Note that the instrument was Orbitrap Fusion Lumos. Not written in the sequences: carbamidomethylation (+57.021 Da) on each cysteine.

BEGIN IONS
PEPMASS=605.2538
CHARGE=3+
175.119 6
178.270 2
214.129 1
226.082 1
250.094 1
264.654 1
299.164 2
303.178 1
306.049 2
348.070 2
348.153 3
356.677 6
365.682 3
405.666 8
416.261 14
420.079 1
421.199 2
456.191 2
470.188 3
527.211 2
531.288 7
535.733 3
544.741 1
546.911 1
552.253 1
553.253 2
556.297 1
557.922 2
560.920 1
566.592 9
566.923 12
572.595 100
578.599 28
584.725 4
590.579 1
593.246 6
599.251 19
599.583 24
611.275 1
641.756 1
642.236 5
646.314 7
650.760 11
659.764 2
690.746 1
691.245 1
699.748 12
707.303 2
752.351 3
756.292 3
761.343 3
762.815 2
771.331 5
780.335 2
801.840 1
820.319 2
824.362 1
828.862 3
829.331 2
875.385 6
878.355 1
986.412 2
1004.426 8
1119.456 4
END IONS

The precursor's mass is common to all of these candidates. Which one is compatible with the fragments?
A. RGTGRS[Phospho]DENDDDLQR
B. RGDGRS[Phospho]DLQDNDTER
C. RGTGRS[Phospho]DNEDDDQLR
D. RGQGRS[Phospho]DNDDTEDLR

A
Ion types: b and y; matched: 21 for A, 5 for B, 17 for C and 5 for D.

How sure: good
Lower-ranked matches: RGT[Phospho]GRSDENDDDLQR [speculative]
Assignments, assuming the first: 175.12 y1; 214.13 b2; 264.65 b5 2+; 299.16 b6-H3PO4 2+; 303.18 y2; 348.15 b6 2+; 356.68 b7-H3PO4 2+; 405.67 b7 2+; 416.26 y3; 421.20 b8-H3PO4 2+; 470.19 b8 2+; 527.21 b9 2+; 531.29 y4; 535.73 b10-H3PO4 2+; 572.60 parent-H3PO4 3+; 584.73 b10 2+; 593.25 b11-H3PO4 2+; 599.25 parent-H2O 3+; 599.58 parent-NH3 3+; 642.24 b11 2+; 646.31 y5; 650.76 b12-H3PO4 2+; 690.75 b12-H2O 2+; 691.25 b12-H2O 2+ M+1; 699.75 b12 2+; 707.30 b13-H3PO4 2+; 756.29 b13 2+; 761.34 y6; 771.33 b14-H3PO4 2+; 780.34 y14-H3PO4 2+; 820.32 b14 2+; 829.33 y14 2+; 875.39 y7; 986.41 y8-H2O; 1004.43 y8; 1119.46 y9